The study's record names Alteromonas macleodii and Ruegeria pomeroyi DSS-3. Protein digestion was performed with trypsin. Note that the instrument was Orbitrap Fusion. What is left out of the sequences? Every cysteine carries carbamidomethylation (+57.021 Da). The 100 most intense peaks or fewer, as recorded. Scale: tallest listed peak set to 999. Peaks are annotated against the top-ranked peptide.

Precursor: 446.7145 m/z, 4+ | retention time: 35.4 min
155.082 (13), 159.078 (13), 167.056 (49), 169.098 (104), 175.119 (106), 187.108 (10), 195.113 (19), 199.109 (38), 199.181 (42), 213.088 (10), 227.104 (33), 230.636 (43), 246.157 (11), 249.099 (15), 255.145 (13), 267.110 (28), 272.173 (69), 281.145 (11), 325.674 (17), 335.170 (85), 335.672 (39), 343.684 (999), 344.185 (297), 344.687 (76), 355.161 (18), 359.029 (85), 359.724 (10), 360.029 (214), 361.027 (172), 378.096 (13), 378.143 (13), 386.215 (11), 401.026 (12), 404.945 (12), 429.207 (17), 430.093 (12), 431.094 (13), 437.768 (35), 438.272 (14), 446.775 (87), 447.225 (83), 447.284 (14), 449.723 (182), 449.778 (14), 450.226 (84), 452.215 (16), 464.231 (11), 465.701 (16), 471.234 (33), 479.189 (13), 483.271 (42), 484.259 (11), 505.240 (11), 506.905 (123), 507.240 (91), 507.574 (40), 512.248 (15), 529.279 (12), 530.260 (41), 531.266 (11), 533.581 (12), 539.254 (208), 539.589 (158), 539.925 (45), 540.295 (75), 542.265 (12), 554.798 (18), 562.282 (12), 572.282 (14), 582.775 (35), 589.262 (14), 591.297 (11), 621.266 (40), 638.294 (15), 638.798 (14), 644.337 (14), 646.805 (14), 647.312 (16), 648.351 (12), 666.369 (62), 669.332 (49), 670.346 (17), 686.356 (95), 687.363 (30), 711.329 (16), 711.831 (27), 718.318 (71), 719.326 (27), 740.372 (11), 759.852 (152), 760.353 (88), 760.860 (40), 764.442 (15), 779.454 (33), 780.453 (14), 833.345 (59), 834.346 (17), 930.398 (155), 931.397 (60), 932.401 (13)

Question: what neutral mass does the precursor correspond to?
Take the m/z, subtract 1.00728, multiply what remains by 4, and you get 1782.829 Da.

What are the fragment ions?
175.12 y1 +R, 230.64 y3^2 +RE, 686.36 y5 +PE, 343.68 y5^2, 449.72 y7^2 +PD, 582.78 y9^2 +HE, 646.81 y10^2 +Q, 711.33 y11^2 +E, 759.85 y12^2 +P, 506.91 y12^3, 539.25 y13^3 +P, 169.10 b2 +AP, 572.28 y4-NH3, 669.33 y5-NH3, 335.17 y5-NH3^2, 505.24 y8-H2O^2, 638.29 y10-NH3^2, 195.11 int(PP), 199.11 int(PE-CO), 213.09 int(PD), 227.10 int(PE), 249.10 int(HE-H2O), 267.11 int(HE), 355.16 int(PEQ), 452.22 int(PPEQ), 479.19 int(HEPD), 512.25 int(PERE), 621.27 int(PEQHE), 718.32 int(PPEQHE), 335.67 y5-NH3^2 13C, 344.19 y5^2 13C, 344.69 y5^2 13C2, 450.23 y7^2 13C, 507.24 y12^3 13C, 507.57 y12^3 13C2, 539.59 y13^3 13C, 539.93 y13^3 13C2, 638.80 y10-NH3^2 13C, 647.31 y10^2 13C, 687.36 y5 13C, 719.33 int(PPEQHE) 13C, 760.35 y12^2 13C, 760.86 y12^2 13C2

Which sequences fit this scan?
APPPEQHEPDPERER
How sure: firm
Competing matches: none

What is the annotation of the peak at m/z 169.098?
Ion: b2. m/z: 169.098. Corresponds to the first 2 residues (AP), charge 1+.

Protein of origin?
Uncharacterized protein (SPO2499, Q5LQJ1, Ruegeria pomeroyi), residues 40 to 54.